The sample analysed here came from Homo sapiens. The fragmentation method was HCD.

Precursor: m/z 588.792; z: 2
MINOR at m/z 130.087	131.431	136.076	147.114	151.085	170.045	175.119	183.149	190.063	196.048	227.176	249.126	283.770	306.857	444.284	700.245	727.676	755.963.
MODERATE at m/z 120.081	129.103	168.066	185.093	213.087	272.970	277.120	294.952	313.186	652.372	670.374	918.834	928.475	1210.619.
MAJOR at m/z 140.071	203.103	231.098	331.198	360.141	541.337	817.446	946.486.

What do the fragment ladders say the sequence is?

At charge 2+, a precursor m/z of 588.792 gives a neutral mass of 1175.569 Da.

Here is the y series, read from the C-terminus and starting from water plus a proton (19.018):
y1 147.114: +128.096 = K
y3 331.198: +184.084 = a gap that may be P + S (this step gives no order)
y4 444.284: +113.086 = L/I
y5 541.337: +97.053 = P
y6 670.374: +129.037 = E
y7 817.446: +147.072 = F
y8 946.486: +129.040 = E
Last y ion to whole peptide (MH+): 230.09 = a gap that may be E + T, or M + V (this step gives no order)

Beginning at a proton (1.007), read the b ions from the N-terminus:
b2 231.098: +230.091 = a gap that may be E + T, or M + V (this step gives no order)
b3 360.141: +129.043 = E

What the steps support is [230.091 Da]EFEPL[184.084 Da]K; they leave the rest open. I and L are not distinguished.

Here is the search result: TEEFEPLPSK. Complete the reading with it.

TE accounts for the 230.091 gap (calc. 230.090).
PS accounts for the 184.084 gap (calc. 184.085).
The whole peptide comes to 1175.571 Da, against 1175.569 measured.

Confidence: confident, 99%
Identified fragments:
mz,ion
231.098,b2
331.198,y3
203.103,a2
946.486,y8
541.337,y5
817.446,y7
360.141,b3
185.093,internal PS
652.372,y6-H2O
120.081,Imm-F
670.374,y6
928.475,y8-H2O
213.087,b2-H2O
277.120,internal EF
129.103,y1-H2O
313.186,y3-H2O
147.114,y1
249.126,internal EF-CO
444.284,y4
130.087,y1-NH3